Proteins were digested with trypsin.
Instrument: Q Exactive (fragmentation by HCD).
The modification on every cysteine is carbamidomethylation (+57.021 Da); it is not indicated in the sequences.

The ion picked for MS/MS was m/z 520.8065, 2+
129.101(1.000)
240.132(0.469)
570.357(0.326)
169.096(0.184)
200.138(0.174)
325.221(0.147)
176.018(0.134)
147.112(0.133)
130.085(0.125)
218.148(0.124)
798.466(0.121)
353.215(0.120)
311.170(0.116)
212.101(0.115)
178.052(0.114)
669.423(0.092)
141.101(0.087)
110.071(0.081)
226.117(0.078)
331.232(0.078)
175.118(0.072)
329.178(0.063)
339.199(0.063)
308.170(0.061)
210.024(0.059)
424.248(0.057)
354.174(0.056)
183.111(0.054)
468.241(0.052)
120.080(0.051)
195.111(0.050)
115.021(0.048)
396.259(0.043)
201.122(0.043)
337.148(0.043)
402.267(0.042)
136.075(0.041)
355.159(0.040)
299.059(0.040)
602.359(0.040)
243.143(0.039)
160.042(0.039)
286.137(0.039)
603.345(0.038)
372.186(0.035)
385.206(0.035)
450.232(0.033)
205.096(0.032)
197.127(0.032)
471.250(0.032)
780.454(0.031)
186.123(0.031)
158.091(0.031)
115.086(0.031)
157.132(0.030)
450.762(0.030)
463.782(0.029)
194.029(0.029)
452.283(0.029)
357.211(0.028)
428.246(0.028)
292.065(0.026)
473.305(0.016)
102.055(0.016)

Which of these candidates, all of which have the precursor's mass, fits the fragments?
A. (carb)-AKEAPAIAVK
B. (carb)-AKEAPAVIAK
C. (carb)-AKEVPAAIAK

The answer is (carb)-AKEVPAAIAK, option C. Count the b and y ions that match: 6 for A, 8 for B and 12 for C.

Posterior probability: 85%
Peak labels:
| m/z | ion |
|---|---|
| 147.112 | y1 |
| 218.148 | y2 |
| 331.232 | y3 |
| 402.267 | y4 |
| 473.305 | y5 |
| 570.357 | y6 |
| 669.423 | y7 |
| 798.466 | y8 |
| 463.782 | y9²⁺ |
| 243.143 | b2 |
| 372.186 | b3 |
| 471.250 | b4 |
| 129.101 | y1-H2O |
| 130.085 | y1-NH3 |
| 200.138 | y2-H2O |
| 201.122 | y2-NH3 |
| 780.454 | y8-H2O |
| 226.117 | b2-NH3 |
| 354.174 | b3-H2O |
| 355.159 | b3-NH3 |
| 311.170 | b6-H2O²⁺ |
| 240.132 | internal PAA |
| 339.199 | internal VPAA |
| 353.215 | internal PAAI |
| 357.211 | internal KEV |
| 102.055 | Imm-E |